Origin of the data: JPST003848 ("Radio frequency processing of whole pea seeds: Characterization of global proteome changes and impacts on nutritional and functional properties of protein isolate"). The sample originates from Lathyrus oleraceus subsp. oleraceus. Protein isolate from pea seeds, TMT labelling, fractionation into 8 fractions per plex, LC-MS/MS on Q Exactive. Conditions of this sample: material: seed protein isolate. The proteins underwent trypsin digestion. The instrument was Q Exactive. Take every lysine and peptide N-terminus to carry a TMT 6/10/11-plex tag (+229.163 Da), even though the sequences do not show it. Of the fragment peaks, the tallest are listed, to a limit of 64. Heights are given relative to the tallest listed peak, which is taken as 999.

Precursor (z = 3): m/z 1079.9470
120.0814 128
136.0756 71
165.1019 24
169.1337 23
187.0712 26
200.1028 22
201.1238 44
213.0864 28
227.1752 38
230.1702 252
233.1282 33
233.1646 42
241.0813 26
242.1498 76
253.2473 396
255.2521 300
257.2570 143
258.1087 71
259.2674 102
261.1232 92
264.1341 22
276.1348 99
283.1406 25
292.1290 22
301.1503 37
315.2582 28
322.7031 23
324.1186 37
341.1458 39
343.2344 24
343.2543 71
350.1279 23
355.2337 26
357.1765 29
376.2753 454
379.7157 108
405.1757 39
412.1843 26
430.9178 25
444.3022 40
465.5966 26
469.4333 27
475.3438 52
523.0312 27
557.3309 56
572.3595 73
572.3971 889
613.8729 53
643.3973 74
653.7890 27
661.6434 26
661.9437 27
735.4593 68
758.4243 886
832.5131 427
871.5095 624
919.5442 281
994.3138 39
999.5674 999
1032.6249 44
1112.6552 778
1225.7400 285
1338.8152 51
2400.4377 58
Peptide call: ITQADIQLLLFQETAQYLSPYPVK
Confidence: 0.99
Also possible: n/a
PTMs: only the fixed ones; Elemental formula: C146[13C]8H243N31[15N]2O42; Theoretical neutral mass: 3236.8102 Da; Precursor mass error: +2.8 ppm; Share of listed intensity explained: 81%; Cleavages seen: 17 of 23; Source protein: Dolichyl-diphosphooligosaccharide--protein glycosyltransferase subunit 1 (KIW84_050278, A0A9D4WIR9); Location: 168-191
Ions assigned:
120.0814: imm. F
136.0756: imm. Y
187.0712: int AD
200.1028: int QA
201.1238: int LS
227.1752: int LL
230.1702: cleaved tag
233.1282: int PY-CO
242.1498: int IQ
258.1087: int QE
261.1232: int PY
264.1341: int QY-CO
276.1348: int FQ
283.1406: int TQA-H2O
292.1290: int QY
301.1503: int TQA
315.2582: a1+
343.2543: b1+
355.2337: int IQL
357.1765: int DIQ
376.2753: y1+
405.1757: int FQE
444.3022: b2+
475.3438: y2+
572.3595: b3+
572.3971: y3+
643.3973: b4+
735.4593: y4+
758.4243: b5+
832.5131: y5+
871.5095: b6+
919.5442: y6+
999.5674: b7+
1032.6249: y7+
1112.6552: b8+
1225.7400: b9+
1338.8152: b10+